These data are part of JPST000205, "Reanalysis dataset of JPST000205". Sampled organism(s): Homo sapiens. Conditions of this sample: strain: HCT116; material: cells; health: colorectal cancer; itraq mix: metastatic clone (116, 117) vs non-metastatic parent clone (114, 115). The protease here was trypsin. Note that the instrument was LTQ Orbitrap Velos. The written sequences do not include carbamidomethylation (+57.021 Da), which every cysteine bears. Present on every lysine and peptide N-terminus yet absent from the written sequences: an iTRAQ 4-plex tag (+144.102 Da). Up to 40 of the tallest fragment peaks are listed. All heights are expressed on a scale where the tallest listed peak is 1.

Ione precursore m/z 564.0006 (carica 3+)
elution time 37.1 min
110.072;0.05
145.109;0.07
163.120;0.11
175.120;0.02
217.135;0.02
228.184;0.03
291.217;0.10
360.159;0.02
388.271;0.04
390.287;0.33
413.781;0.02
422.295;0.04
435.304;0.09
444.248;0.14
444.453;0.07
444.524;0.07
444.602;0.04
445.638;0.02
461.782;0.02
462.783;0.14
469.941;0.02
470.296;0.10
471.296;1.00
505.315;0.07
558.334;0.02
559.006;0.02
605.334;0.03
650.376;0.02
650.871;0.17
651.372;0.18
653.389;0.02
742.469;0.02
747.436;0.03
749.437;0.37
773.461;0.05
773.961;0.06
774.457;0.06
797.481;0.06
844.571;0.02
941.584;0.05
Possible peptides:
1. KRPVGDPFDVK (prob. 90%)
Explained intensity: 67%
Backbone bonds with an ion: 5 of 10
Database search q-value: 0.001
Protein: Retinaldehyde dehydrogenase 3 (ALDH1A3, P47895)
Organism: Homo sapiens
Measured neutral mass: 1688.980 Da
Order taken from the database: K1-G5, P7-F8
Peak assignments:
145.109 → cleaved tag
291.217 → y1
360.159 → int. DPF
390.287 → y2
413.781 → b5(2+)
462.783 → b6-17(2+)
471.296 → b6(2+)
505.315 → y3
558.334 → precursor-17(3+)
650.871 → b9(2+)
651.372 → b9(2+) iso1
749.437 → y5
941.584 → b6